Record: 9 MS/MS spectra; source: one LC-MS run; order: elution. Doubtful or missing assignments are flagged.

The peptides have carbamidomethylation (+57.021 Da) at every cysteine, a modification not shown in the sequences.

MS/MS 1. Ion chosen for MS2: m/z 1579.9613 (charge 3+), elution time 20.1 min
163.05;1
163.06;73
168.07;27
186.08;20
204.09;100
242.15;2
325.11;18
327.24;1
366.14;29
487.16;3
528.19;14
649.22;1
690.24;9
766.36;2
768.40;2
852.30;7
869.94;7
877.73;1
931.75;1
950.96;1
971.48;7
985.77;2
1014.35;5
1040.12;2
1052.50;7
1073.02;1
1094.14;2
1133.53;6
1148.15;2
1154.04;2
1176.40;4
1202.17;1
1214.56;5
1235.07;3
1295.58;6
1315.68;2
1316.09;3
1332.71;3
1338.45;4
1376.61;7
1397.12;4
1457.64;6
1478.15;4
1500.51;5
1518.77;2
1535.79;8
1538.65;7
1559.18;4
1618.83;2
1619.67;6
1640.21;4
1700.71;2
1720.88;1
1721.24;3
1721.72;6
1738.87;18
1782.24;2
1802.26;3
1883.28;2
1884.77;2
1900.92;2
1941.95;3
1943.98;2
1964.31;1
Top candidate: unassigned

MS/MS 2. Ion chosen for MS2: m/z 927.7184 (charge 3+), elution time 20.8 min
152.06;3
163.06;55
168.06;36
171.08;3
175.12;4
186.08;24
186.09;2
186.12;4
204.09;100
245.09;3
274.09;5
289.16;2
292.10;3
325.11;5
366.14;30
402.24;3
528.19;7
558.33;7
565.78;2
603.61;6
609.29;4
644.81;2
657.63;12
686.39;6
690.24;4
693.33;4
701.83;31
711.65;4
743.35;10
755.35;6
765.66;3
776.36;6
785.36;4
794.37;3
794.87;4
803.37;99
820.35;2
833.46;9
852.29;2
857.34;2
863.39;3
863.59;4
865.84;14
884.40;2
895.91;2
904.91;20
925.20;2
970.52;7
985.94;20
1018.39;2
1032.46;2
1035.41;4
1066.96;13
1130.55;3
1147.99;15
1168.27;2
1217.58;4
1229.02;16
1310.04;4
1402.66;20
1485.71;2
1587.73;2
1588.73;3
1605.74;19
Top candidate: NASCHFQGVINR, glycosylated (about 1378 Da of glycan, composition uncertain)
How sure: 90%
Fragment annotation:
ion	m/z
y1 +R	175.12
y2 +N	289.16
y3 +I	402.24
y5 +GV	558.33
y6 +Q	686.39
y7 +F	833.46
y8 +H	970.52
y9 +C	1130.55
y9 2+	565.78
y10 +S	1217.58
y10 2+	609.29
y11 2+ +A	644.81
b2 +NA	186.09
oxonium HexNAc-2H2O	168.06
oxonium HexNAc-H2O	186.08
oxonium HexNAc	204.09
oxonium HexHexNAc	366.14
oxonium Hex2HexNAc	528.19
Y2 3+	603.61
Y3 3+	657.63
Y0 2+	701.83
Y4 3+	711.65
Y5 3+	765.66
Y1 2+	803.37
Y2 2+	904.91
Y3 2+	985.94
Y4 2+	1066.96
Y5 2+	1147.99
Y0	1402.66
Y1	1605.74

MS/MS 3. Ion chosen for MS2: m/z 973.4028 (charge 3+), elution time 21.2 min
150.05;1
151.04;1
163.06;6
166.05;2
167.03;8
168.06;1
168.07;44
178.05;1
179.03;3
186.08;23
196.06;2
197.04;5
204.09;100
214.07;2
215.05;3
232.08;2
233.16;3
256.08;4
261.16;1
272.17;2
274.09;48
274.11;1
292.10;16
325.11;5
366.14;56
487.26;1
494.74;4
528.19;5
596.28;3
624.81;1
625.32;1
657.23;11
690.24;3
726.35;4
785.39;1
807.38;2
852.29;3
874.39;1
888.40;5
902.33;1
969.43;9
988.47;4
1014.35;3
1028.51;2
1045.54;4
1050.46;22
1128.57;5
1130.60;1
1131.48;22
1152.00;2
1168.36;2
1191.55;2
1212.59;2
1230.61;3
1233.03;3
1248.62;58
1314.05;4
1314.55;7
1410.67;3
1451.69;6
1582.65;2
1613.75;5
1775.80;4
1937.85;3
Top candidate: FLPSN(+1872.65)GSAPR
How sure: 90%
Fragment annotation:
ion	m/z
y2 +PR	272.17
y5 +GSA	487.26
y8 +PSN	785.39
b2 +FL	261.16
a2	233.16
oxonium HexNAc-2H2O	168.07
oxonium HexNAc-H2O	186.08
oxonium HexNAc	204.09
oxonium NeuAc-H2O	274.09
oxonium NeuAc	292.10
oxonium HexHexNAc	366.14
oxonium Hex2HexNAc	528.19
Y1 2+	624.81
oxonium HexHexNAcNeuAc	657.23
Y2 2+	726.35
Y3 2+	807.38
Y4 2+	888.40
Y5 2+	969.43
Y0	1045.54
Y1	1248.62
Y2	1451.69
Y3	1613.75
Y4	1775.80
Y5	1937.85
Y1 2+ 13C	625.32

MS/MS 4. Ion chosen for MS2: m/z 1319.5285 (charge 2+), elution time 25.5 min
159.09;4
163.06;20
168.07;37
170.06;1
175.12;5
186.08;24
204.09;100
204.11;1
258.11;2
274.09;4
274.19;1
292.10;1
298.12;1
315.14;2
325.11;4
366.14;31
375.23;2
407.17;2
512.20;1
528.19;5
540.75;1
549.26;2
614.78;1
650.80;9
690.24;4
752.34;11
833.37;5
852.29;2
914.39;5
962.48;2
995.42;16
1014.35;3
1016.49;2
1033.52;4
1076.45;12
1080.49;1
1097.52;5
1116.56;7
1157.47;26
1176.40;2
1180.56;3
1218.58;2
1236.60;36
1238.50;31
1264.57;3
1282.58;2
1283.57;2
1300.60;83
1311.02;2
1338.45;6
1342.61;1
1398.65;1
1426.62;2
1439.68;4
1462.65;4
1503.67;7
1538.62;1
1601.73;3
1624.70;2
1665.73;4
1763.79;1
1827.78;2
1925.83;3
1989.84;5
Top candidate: WQM(+15.99)NFTVR plus an N-glycan near 1541 Da; its composition is open
How sure: 90%
Fragment annotation:
ion	m/z
y1 +R	175.12
y2 +V	274.19
y3 +T	375.23
b2 +WQ	315.14
b2-NH3	298.12
oxonium HexNAc-2H2O	168.07
oxonium HexNAc-H2O	186.08
oxonium HexNAc	204.09
oxonium HexHexNAc	366.14
oxonium Hex2HexNAc	528.19
Y0 2+	549.26
Y1 2+	650.80
Y2 2+	752.34
Y3 2+	833.37
Y4 2+	914.39
Y5 2+	995.42
Y0	1097.52
Y1	1300.60
Y2	1503.67
Y3	1665.73
Y4	1827.78
Y5	1989.84
immonium W	159.09

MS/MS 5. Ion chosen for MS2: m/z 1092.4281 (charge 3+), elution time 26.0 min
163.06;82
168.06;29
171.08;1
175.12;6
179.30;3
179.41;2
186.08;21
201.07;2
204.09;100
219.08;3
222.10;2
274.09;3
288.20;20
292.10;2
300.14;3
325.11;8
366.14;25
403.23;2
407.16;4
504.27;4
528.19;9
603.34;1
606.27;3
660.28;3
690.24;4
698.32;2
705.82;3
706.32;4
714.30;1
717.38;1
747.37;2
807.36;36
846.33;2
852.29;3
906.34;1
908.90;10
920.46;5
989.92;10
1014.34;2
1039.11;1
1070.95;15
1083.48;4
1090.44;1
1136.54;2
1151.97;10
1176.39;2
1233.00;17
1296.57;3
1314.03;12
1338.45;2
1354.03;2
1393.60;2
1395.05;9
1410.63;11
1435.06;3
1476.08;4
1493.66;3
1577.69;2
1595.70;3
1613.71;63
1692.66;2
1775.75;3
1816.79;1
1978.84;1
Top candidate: MSVCTDNVTDLR, glycosylated (about 1865 Da of glycan, composition uncertain)
How sure: 90%
Fragment annotation:
ion	m/z
y1 +R	175.12
y2 +L	288.20
y3 +D	403.23
y4 +T	504.27
y5 +V	603.34
y6 +N	717.38
b2 +MS	219.08
b2-H2O	201.07
b3-H2O	300.14
oxonium HexNAc-2H2O	168.06
oxonium HexNAc-H2O	186.08
oxonium HexNAc	204.09
oxonium HexHexNAc	366.14
oxonium Hex2HexNAc	528.19
Y2 3+	606.27
Y3 3+	660.28
Y0 2+	705.82
Y4 3+	714.30
Y1 2+	807.36
Y2 2+	908.90
Y3 2+	989.92
Y4 2+	1070.95
Y5 2+	1151.97
Y0	1410.63
Y1	1613.71
Y2	1816.79
Y3	1978.84
Y0 2+ 13C	706.32

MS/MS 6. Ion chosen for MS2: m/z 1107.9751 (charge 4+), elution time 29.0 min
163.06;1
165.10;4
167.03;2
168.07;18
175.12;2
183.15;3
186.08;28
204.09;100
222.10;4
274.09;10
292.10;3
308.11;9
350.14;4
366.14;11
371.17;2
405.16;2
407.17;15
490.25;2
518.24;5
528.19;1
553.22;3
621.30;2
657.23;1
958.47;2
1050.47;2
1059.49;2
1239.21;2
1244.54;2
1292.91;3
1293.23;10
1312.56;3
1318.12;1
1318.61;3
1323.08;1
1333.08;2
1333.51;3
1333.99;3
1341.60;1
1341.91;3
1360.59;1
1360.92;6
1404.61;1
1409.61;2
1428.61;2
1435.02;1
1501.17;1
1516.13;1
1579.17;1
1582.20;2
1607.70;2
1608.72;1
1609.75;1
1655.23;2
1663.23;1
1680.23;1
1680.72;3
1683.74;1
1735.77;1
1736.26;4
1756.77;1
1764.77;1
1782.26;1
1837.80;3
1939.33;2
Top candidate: no confident match

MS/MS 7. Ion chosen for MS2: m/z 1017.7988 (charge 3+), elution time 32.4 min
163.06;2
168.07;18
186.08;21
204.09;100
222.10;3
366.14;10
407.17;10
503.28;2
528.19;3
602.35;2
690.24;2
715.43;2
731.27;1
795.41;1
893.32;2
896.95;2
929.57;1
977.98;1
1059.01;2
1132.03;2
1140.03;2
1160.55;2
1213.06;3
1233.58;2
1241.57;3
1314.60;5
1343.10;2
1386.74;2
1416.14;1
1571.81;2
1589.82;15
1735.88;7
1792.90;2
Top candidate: EVNDTLLVNELK carrying about 1664 Da of N-glycan of unsettled composition, taking the precursor as the M+1 isotope peak
How sure: 90%
Fragment annotation:
ion	m/z
y4	503.28
y5 +V	602.35
y6 +L	715.43
y8 +TL	929.57
oxonium HexNAc-2H2O	168.07
oxonium HexNAc-H2O	186.08
oxonium HexNAc	204.09
oxonium HexHexNAc	366.14
oxonium Hex2HexNAc	528.19
Y1 2+	795.41
Y2 2+	896.95
Y3 2+	977.98
Y4 2+	1059.01
Y5 2+	1140.03
Y0	1386.74
Y1	1589.82
Y2	1792.90

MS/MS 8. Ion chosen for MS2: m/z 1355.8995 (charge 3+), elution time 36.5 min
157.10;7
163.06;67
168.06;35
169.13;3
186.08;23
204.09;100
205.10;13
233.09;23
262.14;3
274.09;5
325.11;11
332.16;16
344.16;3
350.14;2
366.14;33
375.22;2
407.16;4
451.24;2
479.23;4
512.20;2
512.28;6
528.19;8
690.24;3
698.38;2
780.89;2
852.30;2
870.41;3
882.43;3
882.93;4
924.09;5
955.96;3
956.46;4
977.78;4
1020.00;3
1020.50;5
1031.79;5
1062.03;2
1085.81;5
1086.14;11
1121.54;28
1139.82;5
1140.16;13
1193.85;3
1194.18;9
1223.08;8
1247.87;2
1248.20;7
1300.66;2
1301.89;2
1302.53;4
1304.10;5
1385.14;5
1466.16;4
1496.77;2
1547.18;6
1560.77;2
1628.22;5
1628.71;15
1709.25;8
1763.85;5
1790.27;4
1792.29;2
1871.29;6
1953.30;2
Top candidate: TMVFPVM(+15.99)YLNESVHIDK, glycosylated (about 2027 Da of glycan, composition uncertain)
How sure: 90%
Fragment annotation:
ion	m/z
y2 +DK	262.14
y3 +I	375.22
y4 +H	512.28
y6 +SV	698.38
y13	1560.77
y13 2+	780.89
b2 +TM	233.09
b3 +V	332.16
b4 +F	479.23
y11-CH4SO	1300.66
y13-CH4SO	1496.77
a2	205.10
a4	451.24
oxonium HexNAc-2H2O	168.06
oxonium HexNAc-H2O	186.08
oxonium HexNAc	204.09
oxonium HexHexNAc	366.14
oxonium Hex2HexNAc	528.19
Y5 3+	977.78
Y0 2+	1020.00
Y1 2+	1121.54
Y2 2+	1223.08
Y3 2+	1304.10
Y4 2+	1385.14
Y5 2+	1466.16
internal-PVM(+15.99)	344.16
Y0 2+ 13C	1020.50

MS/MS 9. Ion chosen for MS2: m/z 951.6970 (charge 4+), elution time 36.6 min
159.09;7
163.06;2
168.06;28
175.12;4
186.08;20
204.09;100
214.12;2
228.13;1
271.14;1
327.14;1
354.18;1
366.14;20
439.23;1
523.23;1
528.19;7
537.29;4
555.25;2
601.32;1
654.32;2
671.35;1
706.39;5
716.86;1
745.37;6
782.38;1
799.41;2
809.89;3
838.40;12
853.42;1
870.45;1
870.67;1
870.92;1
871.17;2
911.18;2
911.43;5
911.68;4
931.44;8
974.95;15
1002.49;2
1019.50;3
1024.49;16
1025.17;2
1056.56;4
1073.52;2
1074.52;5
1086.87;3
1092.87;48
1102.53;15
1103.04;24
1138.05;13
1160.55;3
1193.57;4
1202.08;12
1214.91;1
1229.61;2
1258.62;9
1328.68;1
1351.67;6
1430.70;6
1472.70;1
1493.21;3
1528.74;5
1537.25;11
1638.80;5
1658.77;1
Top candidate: VN(+730.26)GTWLQAGVVSWGEGCAQPNRPGIYTR
How sure: 90%
Fragment annotation:
ion	m/z
y1 +R	175.12
y3 +YT	439.23
y6 +PGI	706.39
y9 2+ +PNR	537.29
y10 2+ +Q	601.32
y12 2+ +CA	716.86
y13 2+ +G	745.37
y14 2+ +E	809.89
y15 2+ +G	838.40
y16 2+ +W	931.44
y17 2+ +S	974.95
y18 2+ +V	1024.49
y20 2+ +GV	1102.53
y21 2+ +A	1138.05
y22 2+ +Q	1202.08
y23 2+ +L	1258.62
y24 2+ +W	1351.67
y26 2+ +GT	1430.70
b2 +VN	214.12
b3 +G	271.14
b6 +TWL	671.35
b7 +Q	799.41
b8 +A	870.45
y9-NH3	1056.56
y13-NH3	1472.70
y15-NH3	1658.77
y22-NH3 2+	1193.57
b4-H2O	354.18
b6-NH3	654.32
b7-NH3	782.38
b8-NH3	853.42
oxonium HexNAc-2H2O	168.06
oxonium HexNAc-H2O	186.08
oxonium HexNAc	204.09
oxonium HexHexNAc	366.14
oxonium Hex2HexNAc	528.19
Y2 4+	870.67
Y3 4+	911.18
Y0 3+	1025.17
Y1 3+	1092.87
Y2 3+	1160.55
Y0 2+	1537.25
Y1 2+	1638.80
internal-AGV	228.13
immonium W	159.09
Y2 4+ 13C	870.92
Y2 4+ 13C2	871.17
Y3 4+ 13C	911.43
Y3 4+ 13C2	911.68
y20 2+ 13C	1103.04

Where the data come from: Proteins were subjected to digestion with trypsin. Fragmentation technique: HCD.